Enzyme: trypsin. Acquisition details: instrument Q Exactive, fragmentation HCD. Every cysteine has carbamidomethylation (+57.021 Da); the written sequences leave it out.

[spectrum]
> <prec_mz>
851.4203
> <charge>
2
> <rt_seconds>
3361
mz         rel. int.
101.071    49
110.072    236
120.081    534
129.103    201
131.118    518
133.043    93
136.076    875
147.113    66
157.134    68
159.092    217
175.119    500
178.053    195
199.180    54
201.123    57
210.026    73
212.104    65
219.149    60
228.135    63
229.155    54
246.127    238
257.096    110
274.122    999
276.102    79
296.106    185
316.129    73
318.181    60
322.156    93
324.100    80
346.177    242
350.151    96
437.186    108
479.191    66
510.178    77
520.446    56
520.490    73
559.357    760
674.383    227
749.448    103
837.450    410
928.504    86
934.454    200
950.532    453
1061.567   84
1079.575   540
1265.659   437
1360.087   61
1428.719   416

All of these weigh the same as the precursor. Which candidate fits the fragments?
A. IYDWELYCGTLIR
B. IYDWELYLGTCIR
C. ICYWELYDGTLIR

C, i.e. ICYWELYDGTLIR.

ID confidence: confident
Peaks accounted for: 133.043 Imm-C(cam), 136.076 Imm-Y, 159.092 Imm-W, 175.119 y1, 246.127 a2, 274.122 b2, 296.106 internal-CY-CO, 316.129 internal-WE, 322.156 internal-YW-CO, 324.100 internal-CY, 350.151 internal-YW, 437.186 b3, 479.191 internal-YWE, 510.178 internal-CYW, 559.357 y5, 674.383 y6, 837.450 y7, 950.532 y8, 1061.567 y9-H2O, 1079.575 y9, 1265.659 y10, 1428.719 y11